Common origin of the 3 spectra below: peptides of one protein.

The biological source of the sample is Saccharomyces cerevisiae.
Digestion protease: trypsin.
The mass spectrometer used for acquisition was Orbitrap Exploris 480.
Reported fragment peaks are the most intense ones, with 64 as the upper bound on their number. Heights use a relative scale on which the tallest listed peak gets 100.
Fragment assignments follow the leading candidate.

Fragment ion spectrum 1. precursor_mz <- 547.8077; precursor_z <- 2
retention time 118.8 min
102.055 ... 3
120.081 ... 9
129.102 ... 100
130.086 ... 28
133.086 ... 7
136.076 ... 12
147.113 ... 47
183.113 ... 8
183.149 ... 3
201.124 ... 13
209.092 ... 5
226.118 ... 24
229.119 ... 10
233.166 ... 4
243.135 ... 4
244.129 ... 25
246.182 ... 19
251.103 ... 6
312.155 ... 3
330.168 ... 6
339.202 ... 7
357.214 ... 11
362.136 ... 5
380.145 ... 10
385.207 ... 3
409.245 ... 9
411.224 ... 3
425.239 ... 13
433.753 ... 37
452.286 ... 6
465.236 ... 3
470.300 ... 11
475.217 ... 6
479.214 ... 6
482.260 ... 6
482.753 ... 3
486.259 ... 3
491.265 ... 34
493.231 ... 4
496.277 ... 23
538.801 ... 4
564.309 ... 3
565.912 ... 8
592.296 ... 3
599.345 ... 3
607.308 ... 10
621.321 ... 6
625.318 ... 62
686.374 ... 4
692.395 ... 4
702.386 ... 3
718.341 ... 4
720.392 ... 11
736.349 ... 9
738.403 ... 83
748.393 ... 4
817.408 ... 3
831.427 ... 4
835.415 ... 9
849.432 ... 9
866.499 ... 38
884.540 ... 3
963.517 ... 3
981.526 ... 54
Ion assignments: [(129.102, "y1-H2O+"), (738.403, "y6+"), (625.318, "y5+"), (981.526, "y8+"), (147.113, "y1+"), (866.499, "y7+"), (433.753, "y7++"), (491.265, "y8++"), (130.086, "y1-NH3+"), (244.129, "internal DK"), (496.277, "y4+"), (246.182, "y2+"), (201.124, "a2+"), (425.239, "y7-NH3++"), (136.076, "immonium Y"), (357.214, "b3+"), (720.392, "y6-H2O+"), (470.300, "b4+"), (229.119, "b2+"), (607.308, "y5-H2O+"), (380.145, "internal ESY"), (409.245, "y3+"), (849.432, "b7+"), (339.202, "b3-H2O+"), (479.214, "internal ESYV"), (482.260, "y8-H2O++"), (251.103, "internal SY"), (452.286, "b4-H2O+"), (330.168, "internal IES"), (362.136, "internal ESY-H2O"), (493.231, "internal IESY"), (686.374, "b6+"), (243.135, "internal IE"), (831.427, "b7-H2O+"), (538.801, "parent-H2O++"), (963.517, "y8-H2O+"), (486.259, "internal DKIE"), (482.753, "y8-NH3++"), (599.345, "b5+"), (102.055, "immonium E"), (312.155, "internal IES-H2O")]
Hits:
1. IDKIESYVK	very high

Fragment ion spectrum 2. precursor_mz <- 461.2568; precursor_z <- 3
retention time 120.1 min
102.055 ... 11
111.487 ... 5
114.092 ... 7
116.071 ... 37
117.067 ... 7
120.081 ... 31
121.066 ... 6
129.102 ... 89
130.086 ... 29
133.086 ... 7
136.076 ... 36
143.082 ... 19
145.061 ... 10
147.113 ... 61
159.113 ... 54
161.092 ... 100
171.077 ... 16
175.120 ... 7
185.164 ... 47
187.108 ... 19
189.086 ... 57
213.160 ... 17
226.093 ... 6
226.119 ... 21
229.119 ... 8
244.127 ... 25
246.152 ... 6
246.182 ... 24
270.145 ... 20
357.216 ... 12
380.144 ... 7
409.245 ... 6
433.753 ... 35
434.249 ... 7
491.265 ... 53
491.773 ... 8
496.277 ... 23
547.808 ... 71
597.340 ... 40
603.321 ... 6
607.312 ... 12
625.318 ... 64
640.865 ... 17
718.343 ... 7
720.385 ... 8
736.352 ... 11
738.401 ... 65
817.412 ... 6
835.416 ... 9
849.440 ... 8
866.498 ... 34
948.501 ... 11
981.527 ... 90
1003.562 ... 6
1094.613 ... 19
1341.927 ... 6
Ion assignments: [(161.092, "a2+"), (981.527, "y8+"), (129.102, "y1-H2O+"), (547.808, "y9++"), (738.401, "y6+"), (625.318, "y5+"), (147.113, "y1+"), (189.086, "b2+"), (159.113, "internal SV-CO"), (491.265, "y8++"), (185.164, "internal VI-CO"), (597.340, "y10++"), (136.076, "immonium Y"), (433.753, "y7++"), (866.498, "y7+"), (130.086, "y1-NH3+"), (244.127, "internal DK"), (246.182, "y2+"), (496.277, "y4+"), (270.145, "b3-H2O+"), (1094.613, "y9+"), (187.108, "internal SV"), (213.160, "internal VI"), (640.865, "y11++"), (171.077, "b2-H2O+"), (357.216, "internal IDK"), (607.312, "y5-H2O+"), (102.055, "immonium E"), (720.385, "y6-H2O+"), (229.119, "internal ID"), (380.144, "internal ESY"), (409.245, "y3+")]
Hits:
1. TSVIDKIESYVK	very high

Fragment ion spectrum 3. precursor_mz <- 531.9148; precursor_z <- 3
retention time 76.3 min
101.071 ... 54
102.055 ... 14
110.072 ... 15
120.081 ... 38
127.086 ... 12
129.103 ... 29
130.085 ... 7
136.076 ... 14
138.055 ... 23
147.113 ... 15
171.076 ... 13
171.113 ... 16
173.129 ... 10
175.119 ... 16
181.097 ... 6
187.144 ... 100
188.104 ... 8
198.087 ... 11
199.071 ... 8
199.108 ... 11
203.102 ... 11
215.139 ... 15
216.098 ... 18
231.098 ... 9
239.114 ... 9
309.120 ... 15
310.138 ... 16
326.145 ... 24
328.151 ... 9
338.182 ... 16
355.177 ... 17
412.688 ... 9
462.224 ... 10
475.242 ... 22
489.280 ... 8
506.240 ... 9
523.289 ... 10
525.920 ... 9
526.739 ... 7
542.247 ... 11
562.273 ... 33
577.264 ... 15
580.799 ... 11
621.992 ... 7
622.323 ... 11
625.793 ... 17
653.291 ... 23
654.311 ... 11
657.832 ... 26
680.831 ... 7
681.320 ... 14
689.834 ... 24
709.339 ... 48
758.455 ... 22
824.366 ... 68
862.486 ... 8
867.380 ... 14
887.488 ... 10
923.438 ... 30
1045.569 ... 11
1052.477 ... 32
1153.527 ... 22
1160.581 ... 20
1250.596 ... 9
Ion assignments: [(824.366, "y6+"), (101.071, "a1+"), (709.339, "y5+"), (120.081, "immonium F"), (562.273, "y4+"), (1052.477, "y8+"), (923.438, "y7+"), (689.834, "y11++"), (326.145, "b3-H2O+"), (653.291, "b6-H2O+"), (475.242, "y3+"), (1153.527, "y9+"), (216.098, "b2+"), (625.793, "y10++"), (355.177, "y5++"), (338.182, "y2+"), (175.119, "y1+"), (171.113, "internal PT-CO"), (310.138, "internal PTE-H2O"), (577.264, "y9++"), (110.072, "immonium H"), (102.055, "immonium E"), (867.380, "b8-H2O+"), (681.320, "y11-NH3++"), (136.076, "immonium Y"), (199.108, "internal PT"), (198.087, "b2-H2O+"), (203.102, "internal TE-CO"), (542.247, "b5+"), (462.224, "y7++"), (412.688, "y6++"), (328.151, "internal PTE"), (231.098, "internal TE"), (525.920, "parent-H2O+++"), (1250.596, "y10+"), (199.071, "b2-NH3+"), (188.104, "a2+"), (526.739, "y8++"), (181.097, "internal PT-H2O")]
Hits:
1. QSQPTEVDFSHYR	very high

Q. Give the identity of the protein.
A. ATP synthase subunit d, mitochondrial (ATP7, P30902).

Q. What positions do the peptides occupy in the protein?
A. QSQPTEVDFSHYR (48-60), TSVIDKIESYVK (66-77), IDKIESYVK (69-77).

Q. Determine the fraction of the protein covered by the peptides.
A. Residues covered: 25; residues in the protein: 174; coverage: 14%.